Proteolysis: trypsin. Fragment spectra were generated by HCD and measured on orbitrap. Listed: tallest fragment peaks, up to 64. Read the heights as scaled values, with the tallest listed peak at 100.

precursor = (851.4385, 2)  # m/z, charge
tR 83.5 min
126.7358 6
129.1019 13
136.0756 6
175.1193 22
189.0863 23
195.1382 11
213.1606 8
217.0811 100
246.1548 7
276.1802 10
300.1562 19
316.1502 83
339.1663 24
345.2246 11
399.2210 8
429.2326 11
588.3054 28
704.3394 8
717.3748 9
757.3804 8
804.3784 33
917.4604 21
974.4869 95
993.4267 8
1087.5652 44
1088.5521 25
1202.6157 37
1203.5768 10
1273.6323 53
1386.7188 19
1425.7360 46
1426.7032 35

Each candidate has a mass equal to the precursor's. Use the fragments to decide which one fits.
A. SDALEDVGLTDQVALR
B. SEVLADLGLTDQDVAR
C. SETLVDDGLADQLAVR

B, SEVLADLGLTDQDVAR. b and y ions matched: 1 for A, 14 for B and 3 for C.

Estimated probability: 99%
Matched peaks: 175.1193 y1 | 246.1548 y2 | 345.2246 y3 | 588.3054 y5 | 804.3784 y7 | 917.4604 y8 | 974.4869 y9 | 1087.5652 y10 | 1202.6157 y11 | 1273.6323 y12 | 1386.7188 y13 | 217.0811 b2 | 316.1502 b3 | 429.2326 b4 | 189.0863 a2 | 213.1606 internal-VL | 300.1562 internal-LAD | 399.2210 internal-VLAD